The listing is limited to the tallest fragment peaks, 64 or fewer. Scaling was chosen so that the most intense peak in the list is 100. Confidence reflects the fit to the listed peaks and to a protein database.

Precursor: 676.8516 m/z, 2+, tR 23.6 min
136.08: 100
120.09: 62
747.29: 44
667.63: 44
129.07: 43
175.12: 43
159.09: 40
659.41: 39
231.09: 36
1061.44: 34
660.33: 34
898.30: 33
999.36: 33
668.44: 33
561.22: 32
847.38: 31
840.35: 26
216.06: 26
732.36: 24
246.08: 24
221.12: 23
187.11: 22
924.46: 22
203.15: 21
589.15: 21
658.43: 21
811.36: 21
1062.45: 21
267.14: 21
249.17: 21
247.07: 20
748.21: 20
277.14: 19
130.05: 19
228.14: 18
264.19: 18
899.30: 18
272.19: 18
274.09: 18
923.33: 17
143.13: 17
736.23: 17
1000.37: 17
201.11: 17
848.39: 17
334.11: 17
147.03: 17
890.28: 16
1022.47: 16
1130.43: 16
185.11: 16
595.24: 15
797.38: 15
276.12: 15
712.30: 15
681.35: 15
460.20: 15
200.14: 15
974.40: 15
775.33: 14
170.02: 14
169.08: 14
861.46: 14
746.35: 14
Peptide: QYSNLSVWVTR (prob. 99%)
Modifications: none
Theoretical neutral mass: 1351.6884 Da
Mass error: +0.1 ppm
Share of listed intensity explained: 33%
Bonds covered: 7 of 10
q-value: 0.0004
Protein match: Dynein heavy chain, cytoplasmic (Dhc64C, P37276)
Position in protein: 886-896
Taxon: Drosophila melanogaster
Measured neutral mass: 1351.689 Da
Order not shown by the fragments: Q1-Y2, N4-L5, W8-V9
Peaks accounted for:
* 136.08 = Y immonium
* 747.29 = y6
* 667.63 = parent-H2O²⁺
* 175.12 = y1
* 159.09 = W immonium
* 1061.44 = y9
* 660.33 = y5
* 561.22 = y4
* 589.15 = b5-NH3
* 1062.45 = y9 iso1
* 748.21 = y6 iso1
* 264.19 = a2
* 274.09 = b2-H2O
* 276.12 = y2
* 974.40 = y8
* 775.33 = b7-NH3

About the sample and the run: The study covers Drosophila melanogaster and Homo sapiens. The peptides result from digestion with trypsin. Mass spectrometer: Orbitrap Fusion. Fragment tolerance: 0.5 m/z.